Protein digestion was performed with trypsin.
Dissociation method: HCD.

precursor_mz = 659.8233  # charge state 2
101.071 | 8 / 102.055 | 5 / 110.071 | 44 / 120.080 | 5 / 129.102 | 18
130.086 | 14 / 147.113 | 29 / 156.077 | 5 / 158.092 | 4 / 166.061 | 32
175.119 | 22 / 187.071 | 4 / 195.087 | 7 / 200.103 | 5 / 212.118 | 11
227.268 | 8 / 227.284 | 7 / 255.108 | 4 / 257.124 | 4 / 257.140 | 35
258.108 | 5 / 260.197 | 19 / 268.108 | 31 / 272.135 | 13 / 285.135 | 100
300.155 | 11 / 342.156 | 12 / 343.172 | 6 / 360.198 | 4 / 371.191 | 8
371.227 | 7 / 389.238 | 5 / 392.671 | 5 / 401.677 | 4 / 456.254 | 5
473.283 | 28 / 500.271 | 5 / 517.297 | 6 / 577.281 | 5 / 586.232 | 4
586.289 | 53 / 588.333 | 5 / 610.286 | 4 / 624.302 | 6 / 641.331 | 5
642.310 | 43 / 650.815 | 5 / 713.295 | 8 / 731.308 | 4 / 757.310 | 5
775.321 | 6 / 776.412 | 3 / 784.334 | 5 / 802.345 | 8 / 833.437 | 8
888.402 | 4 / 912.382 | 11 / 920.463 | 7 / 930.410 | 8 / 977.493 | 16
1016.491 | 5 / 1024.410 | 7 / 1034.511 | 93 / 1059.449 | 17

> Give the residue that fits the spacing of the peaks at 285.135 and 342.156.
The spacing of 57.021 matches glycine (G), whose residue mass is 57.021.

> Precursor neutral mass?
Take the m/z, subtract 1.00728, multiply what remains by 2, and you get 1317.632 Da.

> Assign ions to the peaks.
285.135	b2
1034.511	y11
586.289	y12(2+)
110.071	immonium H
257.140	a2
147.113	y1
260.197	y2
129.102	y1-H2O
1059.449	b11
977.493	y10
130.086	y1-NH3
342.156	b3
833.437	y8
101.071	immonium Q
930.410	b10
713.295	b8-H2O
802.345	b9
371.191	int QEI
195.087	int HG
920.463	y9
371.227	y3-H2O
517.297	y4
120.080	immonium F
389.238	y3
577.281	y12-H2O(2+)
1016.491	y11-H2O
258.108	int QE
102.055	immonium E
784.334	b9-H2O
500.271	y4-NH3
650.815	precursor-H2O(2+)
588.333	y5
200.103	int AQ
392.671	b9-H2O(2+)
731.308	b8
401.677	b9(2+)
776.412	y7

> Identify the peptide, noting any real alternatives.
FHGGSGSTAQEIK
Conf.: very high, 99%